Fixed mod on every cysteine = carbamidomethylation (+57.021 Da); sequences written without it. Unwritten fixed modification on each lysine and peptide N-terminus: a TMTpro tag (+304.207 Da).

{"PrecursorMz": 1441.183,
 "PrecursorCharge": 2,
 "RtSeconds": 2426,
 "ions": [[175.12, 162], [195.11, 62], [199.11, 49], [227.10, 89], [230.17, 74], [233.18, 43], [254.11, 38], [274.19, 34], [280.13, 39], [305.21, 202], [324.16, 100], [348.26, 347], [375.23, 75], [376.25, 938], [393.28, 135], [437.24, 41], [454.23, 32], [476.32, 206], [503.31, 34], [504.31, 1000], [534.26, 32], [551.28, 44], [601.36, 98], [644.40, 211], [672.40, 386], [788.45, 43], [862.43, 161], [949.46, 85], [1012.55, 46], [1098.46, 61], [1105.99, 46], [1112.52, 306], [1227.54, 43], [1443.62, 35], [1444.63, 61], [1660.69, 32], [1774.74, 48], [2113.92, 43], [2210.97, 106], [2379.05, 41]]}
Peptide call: AQPAPPELNSESEDYSPSSSETVR, 99%
Mods: only the fixed ones; Calculated mass: 2880.3586 Da; Bond coverage: 12 of 23; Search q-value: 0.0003; Source protein: Serine/threonine-protein kinase DCLK1 (Dclk1, O08875); Protein positions: 404-427; Residues the ladder does not order: P5-E11, S12-E13, P17-E21
Peaks accounted for: y1 at 175.12, y2 at 274.19, y3 at 375.23, y8 at 862.43, y9 at 949.46, y10 at 1112.52, y11 at 1227.54, y13 at 1443.62, b1 at 376.25, b2 at 504.31, b3 at 601.36, b4 at 672.40, a1 at 348.26, a2 at 476.32, a4 at 644.40, int PP at 195.11, int PE-CO at 199.11, int PE at 227.10, int PPE at 324.16, int PPEL at 437.24, int PELN at 454.23, int PPELN at 551.28, cleaved tag at 305.21, y13 13C at 1444.63

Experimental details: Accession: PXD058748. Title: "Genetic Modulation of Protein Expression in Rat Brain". Organism(s): Rattus norvegicus. Conditions of this sample: material: whole brain. Protein digestion was performed with trypsin. Fragmentation by HCD; spectra measured on Orbitrap Fusion.